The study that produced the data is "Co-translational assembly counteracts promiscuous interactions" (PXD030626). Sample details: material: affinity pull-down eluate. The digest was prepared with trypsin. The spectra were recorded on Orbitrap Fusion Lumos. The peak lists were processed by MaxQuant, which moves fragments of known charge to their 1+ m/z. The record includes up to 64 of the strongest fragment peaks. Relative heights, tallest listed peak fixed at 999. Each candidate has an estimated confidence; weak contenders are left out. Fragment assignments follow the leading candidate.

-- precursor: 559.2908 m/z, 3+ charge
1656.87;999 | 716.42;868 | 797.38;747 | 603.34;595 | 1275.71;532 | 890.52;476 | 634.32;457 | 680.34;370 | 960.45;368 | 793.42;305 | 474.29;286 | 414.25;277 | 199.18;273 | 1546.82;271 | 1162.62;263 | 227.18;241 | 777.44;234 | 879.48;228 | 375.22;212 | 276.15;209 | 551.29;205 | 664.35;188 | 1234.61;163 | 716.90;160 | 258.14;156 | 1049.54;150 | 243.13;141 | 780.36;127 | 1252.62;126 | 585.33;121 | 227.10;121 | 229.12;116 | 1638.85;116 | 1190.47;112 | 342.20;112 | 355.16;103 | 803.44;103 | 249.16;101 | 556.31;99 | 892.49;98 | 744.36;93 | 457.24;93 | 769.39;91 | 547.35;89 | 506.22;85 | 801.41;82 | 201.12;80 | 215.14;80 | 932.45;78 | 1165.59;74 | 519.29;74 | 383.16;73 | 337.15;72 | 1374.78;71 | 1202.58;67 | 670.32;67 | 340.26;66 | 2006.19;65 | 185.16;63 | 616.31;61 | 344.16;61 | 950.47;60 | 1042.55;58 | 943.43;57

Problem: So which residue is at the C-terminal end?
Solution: Residue: lysine (K).

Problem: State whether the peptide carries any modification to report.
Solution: Nope.

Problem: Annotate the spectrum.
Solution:
m/z 258.14: y2-18
m/z 276.15: y2
m/z 342.20: int(LEV)
m/z 375.22: y3
m/z 474.29: y4
m/z 506.22: int(YNLD)
m/z 519.29: b4
m/z 585.33: y5-18
m/z 603.34: y5
m/z 616.31: b5-18
m/z 634.32: b5
m/z 716.42: y6
m/z 769.39: a6
m/z 780.36: b6-17
m/z 797.38: b6
m/z 879.48: y7
m/z 932.45: a7
m/z 943.43: b7-17
m/z 960.45: b7
m/z 1042.55: y8
m/z 1202.58: b9

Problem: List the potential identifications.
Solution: KYNLDYYLEVVEK
Assignment confidence: 99%
Lower-ranked matches: none

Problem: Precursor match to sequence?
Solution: Theoretical m/z = 559.2908, thus error = 0.0 ppm.